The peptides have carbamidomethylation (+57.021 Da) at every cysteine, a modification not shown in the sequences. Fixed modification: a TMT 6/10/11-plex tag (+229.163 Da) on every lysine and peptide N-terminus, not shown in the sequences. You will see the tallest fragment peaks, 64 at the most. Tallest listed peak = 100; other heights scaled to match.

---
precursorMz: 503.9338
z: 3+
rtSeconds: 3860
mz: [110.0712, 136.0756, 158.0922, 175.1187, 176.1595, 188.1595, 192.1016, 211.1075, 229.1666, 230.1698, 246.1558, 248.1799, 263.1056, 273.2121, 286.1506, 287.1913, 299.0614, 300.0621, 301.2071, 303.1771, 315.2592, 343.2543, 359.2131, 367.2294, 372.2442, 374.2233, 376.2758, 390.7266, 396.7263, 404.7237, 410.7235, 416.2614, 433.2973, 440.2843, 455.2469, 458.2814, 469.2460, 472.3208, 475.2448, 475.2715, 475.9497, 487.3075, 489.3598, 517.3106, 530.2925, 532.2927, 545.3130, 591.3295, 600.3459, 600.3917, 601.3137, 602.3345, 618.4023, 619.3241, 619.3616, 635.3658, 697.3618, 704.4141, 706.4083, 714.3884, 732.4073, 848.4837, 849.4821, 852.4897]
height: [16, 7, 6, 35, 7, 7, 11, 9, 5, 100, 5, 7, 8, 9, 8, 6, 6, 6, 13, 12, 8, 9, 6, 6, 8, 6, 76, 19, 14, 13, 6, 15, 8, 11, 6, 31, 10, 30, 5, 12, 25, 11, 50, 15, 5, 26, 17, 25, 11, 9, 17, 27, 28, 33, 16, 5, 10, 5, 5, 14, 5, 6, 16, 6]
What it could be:
* GSTGSLNM[+15.9949]TLQR, 99%
Mods: oxidation on M8 | Molecular formula: C58[13C]4H109N18[15N]O22S | Calculated monoisotopic mass: 1508.7820 Da | Error: -1.6 ppm | Share of listed intensity explained: 36% | Cleavages seen: 10 of 11 | Source protein: PDZ and LIM domain 5 (PDLIM5, A0A287A3D2) | Residues: 72-83 | Residues whose order the peaks leave open: N7-M8
Peaks accounted for: y1-NH3 at 158.0922, y1 at 175.1187, intact tag at 230.1698, y2-NH3 at 286.1506, b1 at 287.1913, y2 at 303.1771, b2 at 374.2233, y3 at 416.2614, b3 at 475.2715, y4 at 517.3106, b4 at 532.2927, a5 at 591.3295, y5-CH4SO at 600.3459, b5-H2O at 601.3137, b5 at 619.3241, a6 at 704.4141, y6-CH4SO at 714.3884, b6 at 732.4073

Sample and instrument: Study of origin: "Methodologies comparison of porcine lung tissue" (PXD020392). The specimen is from Sus scrofa domesticus. Lung proteins extracted by boiling in SDS/NP-40 lysis buffer, BCA and in-gel quantitation, TMT 11-plex labelling, peptide fractionation, Orbitrap LC-MS with MS2, SPS-MS3 or RTS-MS3 acquisition. The sample: material: lung tissue; tmt mix: control and hydrogen sulfide inhalation lung samples; fraction: fraction 4. Proteins were digested with trypsin. Instrument used: Orbitrap Fusion Lumos. Fragmentation used: HCD.